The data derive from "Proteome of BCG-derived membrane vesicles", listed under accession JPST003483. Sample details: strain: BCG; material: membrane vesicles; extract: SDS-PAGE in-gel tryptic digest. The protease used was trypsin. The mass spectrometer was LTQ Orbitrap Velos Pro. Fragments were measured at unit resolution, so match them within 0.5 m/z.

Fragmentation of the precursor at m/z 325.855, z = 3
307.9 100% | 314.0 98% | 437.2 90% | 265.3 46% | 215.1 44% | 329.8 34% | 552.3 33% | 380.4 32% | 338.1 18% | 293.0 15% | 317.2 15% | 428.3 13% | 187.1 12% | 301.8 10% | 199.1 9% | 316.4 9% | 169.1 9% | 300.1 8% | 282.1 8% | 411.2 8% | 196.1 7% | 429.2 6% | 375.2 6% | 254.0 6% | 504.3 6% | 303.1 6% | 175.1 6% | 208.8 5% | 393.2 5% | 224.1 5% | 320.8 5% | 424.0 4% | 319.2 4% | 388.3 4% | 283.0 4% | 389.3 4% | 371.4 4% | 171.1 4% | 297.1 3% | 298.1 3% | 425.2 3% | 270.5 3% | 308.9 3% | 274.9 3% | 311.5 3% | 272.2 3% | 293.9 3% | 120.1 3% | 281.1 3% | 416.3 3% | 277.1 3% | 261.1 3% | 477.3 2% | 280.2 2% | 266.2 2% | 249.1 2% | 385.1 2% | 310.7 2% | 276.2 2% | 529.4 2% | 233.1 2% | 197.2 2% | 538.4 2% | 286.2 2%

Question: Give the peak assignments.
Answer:
* 175.1 = y1
* 303.1 = y2
* 416.3 = y3
* 529.4 = y4
* 265.3 = y4²⁺
* 329.8 = y5²⁺
* 380.4 = y6²⁺
* 199.1 = b2-H2O
* 215.1 = b4-H2O²⁺

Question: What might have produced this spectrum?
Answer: ESTEILKR, probability 99%

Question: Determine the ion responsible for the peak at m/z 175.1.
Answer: The identity of the m/z 175.1 peak is y1: the last residue (R), charge 1+.

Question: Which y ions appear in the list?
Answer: y1, y2, y3, y4, y5 and y6.